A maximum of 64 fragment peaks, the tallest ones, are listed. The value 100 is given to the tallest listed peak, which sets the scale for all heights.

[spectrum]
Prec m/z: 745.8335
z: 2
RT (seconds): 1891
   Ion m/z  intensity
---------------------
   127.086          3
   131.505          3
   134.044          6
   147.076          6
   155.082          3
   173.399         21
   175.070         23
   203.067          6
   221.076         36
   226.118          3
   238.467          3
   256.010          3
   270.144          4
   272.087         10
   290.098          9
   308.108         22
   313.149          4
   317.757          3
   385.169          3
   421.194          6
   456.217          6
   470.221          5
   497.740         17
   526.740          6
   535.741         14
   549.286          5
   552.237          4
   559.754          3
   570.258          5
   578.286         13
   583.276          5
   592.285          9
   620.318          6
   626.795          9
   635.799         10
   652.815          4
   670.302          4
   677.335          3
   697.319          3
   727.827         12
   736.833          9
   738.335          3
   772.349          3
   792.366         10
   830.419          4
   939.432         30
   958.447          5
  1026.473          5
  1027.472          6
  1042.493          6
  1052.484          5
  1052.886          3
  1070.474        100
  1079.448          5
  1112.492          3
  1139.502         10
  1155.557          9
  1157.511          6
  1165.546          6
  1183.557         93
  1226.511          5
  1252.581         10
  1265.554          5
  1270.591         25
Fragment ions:
m/z 127.086: a2
m/z 134.044: y1
m/z 147.076: internal SS-CO
m/z 155.082: b2
m/z 175.070: internal SS
m/z 203.067: y2-H2O
m/z 221.076: y2
m/z 226.118: b3
m/z 290.098: y3-H2O
m/z 308.108: y3
m/z 313.149: b4
m/z 421.194: y4
m/z 470.221: b10++
m/z 526.740: b11-H2O++
m/z 535.741: b11++
m/z 549.286: b6
m/z 552.237: y5
m/z 583.276: b12-H2O++
m/z 592.285: b12++
m/z 620.318: b7
m/z 626.795: b13-H2O++
m/z 635.799: b13++
m/z 670.302: b14-H2O++
m/z 677.335: b8
m/z 736.833: precursor-H2O++
m/z 792.366: b9
m/z 939.432: b10
m/z 1070.474: b11
m/z 1079.448: y10
m/z 1155.557: a12
m/z 1165.546: b12-H2O
m/z 1183.557: b12
m/z 1252.581: b13-H2O
m/z 1265.554: y12
m/z 1270.591: b13
Call: GPASVHAGDFMLSSD
Conf.: 99%
Close rivals: none found
Molecular formula: C63H95N17O23S | Monoisotopic mass: 1489.6507 Da | Precursor mass error: +1.1 ppm | Backbone bonds with an ion: 13 of 14 | Protein match: DNA-directed RNA polymerase subunit alpha (rpoA, A0A0D8FWV2) | Position in protein: 102-116 | Taxon: Ferrimicrobium acidiphilum | Precursor neutral mass: 1489.652 Da | Order not fixed by the main ion series: G1-P2

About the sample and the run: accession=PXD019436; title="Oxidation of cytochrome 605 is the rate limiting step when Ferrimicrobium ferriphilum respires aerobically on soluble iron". The sample is from Ferrimicrobium acidiphilum DSM 19497. The sample: run type: fraction series; strain: DSM 19497; material: cells; fraction: basic reverse phase fraction 08. For digestion, trypsin was used. The mass spectrometer used was Orbitrap Fusion, with HCD as the fragmentation method.